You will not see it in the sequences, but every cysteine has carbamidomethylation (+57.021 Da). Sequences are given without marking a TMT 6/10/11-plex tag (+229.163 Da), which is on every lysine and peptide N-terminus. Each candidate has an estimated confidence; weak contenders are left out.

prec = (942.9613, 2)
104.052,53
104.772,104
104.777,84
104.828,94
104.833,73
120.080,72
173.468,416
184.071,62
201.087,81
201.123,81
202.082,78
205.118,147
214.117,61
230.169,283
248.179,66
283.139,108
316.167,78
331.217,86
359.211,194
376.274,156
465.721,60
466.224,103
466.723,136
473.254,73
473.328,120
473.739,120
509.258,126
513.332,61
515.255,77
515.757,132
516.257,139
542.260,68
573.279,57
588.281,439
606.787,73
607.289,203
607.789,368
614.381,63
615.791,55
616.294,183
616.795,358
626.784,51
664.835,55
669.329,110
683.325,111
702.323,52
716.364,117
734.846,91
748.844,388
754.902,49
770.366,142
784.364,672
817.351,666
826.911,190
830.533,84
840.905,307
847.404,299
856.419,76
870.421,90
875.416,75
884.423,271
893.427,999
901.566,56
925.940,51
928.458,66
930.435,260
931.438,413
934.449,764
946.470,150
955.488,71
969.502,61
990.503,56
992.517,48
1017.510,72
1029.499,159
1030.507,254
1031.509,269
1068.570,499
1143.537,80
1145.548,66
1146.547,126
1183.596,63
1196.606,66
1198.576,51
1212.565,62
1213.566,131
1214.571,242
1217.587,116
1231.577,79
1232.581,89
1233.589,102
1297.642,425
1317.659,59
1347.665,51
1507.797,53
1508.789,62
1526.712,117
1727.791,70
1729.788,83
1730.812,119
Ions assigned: none made
Top hit: not identified

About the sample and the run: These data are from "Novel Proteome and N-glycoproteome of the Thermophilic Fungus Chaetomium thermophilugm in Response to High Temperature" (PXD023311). The specimen is from Thermochaetoides thermophila. Sample conditions: strain: CGMCC 3.17990; material: mycelium; medium: CCM medium; time: 3 days growth; temperature: 30, 50 and 55 °C mixed in one TMT set; fraction: 12. Digested with trypsin. Precursors were fragmented using HCD; instrument: Q Exactive Plus.